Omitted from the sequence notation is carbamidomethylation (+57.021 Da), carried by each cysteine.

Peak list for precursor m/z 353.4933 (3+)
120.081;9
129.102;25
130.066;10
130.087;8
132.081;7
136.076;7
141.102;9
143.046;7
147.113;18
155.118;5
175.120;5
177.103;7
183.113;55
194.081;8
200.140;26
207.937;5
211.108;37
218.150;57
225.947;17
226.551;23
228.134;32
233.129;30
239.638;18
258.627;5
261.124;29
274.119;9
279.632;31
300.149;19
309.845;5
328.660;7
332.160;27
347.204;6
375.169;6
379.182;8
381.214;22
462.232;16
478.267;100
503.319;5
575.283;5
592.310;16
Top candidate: DWTGHDTAR
ID confidence: good
PTMs: none
Order not shown by the fragments: D1-W2, T7-A8
Peak assignments: {"175.120": "y1", "274.119": "a2", "300.149": "y5++", "328.660": "y6++", "347.204": "y3", "375.169": "a3", "379.182": "y7++", "462.232": "y4"}

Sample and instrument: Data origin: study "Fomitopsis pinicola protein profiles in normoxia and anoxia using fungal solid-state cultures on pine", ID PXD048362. The analysed material came from Fomitopsis pinicola. The proteins had been digested by trypsin. The instrument in this experiment was Orbitrap Exploris 480.